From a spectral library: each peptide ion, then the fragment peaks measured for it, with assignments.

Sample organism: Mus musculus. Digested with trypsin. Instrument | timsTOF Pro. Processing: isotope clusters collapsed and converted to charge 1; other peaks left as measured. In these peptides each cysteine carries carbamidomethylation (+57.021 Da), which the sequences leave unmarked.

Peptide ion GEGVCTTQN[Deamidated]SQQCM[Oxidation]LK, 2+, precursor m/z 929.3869
244.093	3	b3
315.163	5	a4
343.160	3	b4
404.121	4	?
475.191	5	?
491.182	2	?
501.209	3	?
503.193	4	b5
503.286	2	?
527.241	2	?
567.258	7	y4
576.238	5	a6
586.226	4	b6-H2O
604.239	3	b6
612.241	2	?
677.305	3	?
687.278	6	b7-H2O
689.279	2	?
695.315	11	y5
707.796	2	?
759.310	2	?
781.831	2	?
788.335	2	?
815.331	8	b8-H2O
815.851	3	?
816.318	2	b8-NH3
823.379	7	y6
846.415	3	y7-CH4SO
858.339	3	?
867.349	4	?
879.376	3	?
898.885	2	?
908.382	2	?
909.389	3	?
910.404	18	y7
911.879	4	?
920.886	4	p-NH3++
949.367	2	?
961.463	2	?
962.434	3	?
1025.431	44	y8
1035.397	3	b10
1136.475	4	y9-NH3
1153.497	8	y9
1190.549	3	y10-CH4SO
1254.543	9	y10
1274.515	2	b12-NH3
1355.591	10	y11
1515.615	8	y12
1515.638	2	?
1614.686	3	y13
1654.690	2	y14-NH3
1657.680	4	?
1665.664	8	?
1671.702	7	y14
1675.715	15	?
1748.754	3	?
1787.714	4	?
1799.722	3	?
1823.721	7	?
1842.754	12	?
1856.914	3	?
1857.768	54	p
1861.782	100	?
P(correct): 99%